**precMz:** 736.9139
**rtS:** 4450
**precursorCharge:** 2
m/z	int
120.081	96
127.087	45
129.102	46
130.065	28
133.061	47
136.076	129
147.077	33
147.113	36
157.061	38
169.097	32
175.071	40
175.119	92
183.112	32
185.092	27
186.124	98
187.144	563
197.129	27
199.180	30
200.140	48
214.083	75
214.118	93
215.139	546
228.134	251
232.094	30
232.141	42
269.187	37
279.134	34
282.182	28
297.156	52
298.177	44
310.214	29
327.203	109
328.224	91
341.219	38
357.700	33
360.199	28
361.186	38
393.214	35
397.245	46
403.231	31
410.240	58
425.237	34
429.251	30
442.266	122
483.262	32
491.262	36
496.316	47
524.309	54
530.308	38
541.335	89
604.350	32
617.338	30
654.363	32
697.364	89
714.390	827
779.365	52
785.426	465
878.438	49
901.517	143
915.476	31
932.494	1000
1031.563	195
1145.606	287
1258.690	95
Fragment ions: [(175.119, "y1 +R"), (232.141, "y2 +G"), (360.199, "y3 +Q"), (530.308, "y5 +GL"), (617.338, "y6 +S"), (714.390, "y7 +P"), (357.700, "y7++"), (785.426, "y8 +A"), (393.214, "y8++"), (932.494, "y9 +F"), (1031.563, "y10 +V"), (1145.606, "y11 +N"), (1258.690, "y12 +L"), (215.139, "b2 +TL"), (328.224, "b3 +L"), (442.266, "b4 +N"), (541.335, "b5 +V"), (697.364, "y7-NH3"), (915.476, "y9-NH3"), (197.129, "b2-H2O"), (310.214, "b3-H2O"), (425.237, "b4-NH3"), (524.309, "b5-NH3"), (187.144, "a2"), (169.097, "internal-AP"), (185.092, "internal-PS"), (186.124, "internal-NV-CO"), (200.140, "internal-LN-CO"), (214.118, "internal-NV"), (228.134, "internal-LN"), (327.203, "internal-LNV"), (341.219, "internal-LLN"), (361.186, "internal-NVF"), (120.081, "Imm-F")]
Putative peptide: TLLNVFAPSGLQGR
How sure: very strong, 99%
Other contenders: n/a
PTMs: none
Theoretical neutral mass: 1471.8147 Da
Intensity explained: 80%
Bond coverage: 11 of 13
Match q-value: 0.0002
Source protein: DM10 domain-containing protein (PTSG_01492, F2U0H9)
Position in protein: 296-309
Organism: Salpingoeca rosetta
Neutral mass: 1471.813 Da
Order not shown by the fragments: T1-L2, G10-L11

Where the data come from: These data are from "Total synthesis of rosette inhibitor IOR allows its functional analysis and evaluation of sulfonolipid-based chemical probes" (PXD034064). Digestion: trypsin.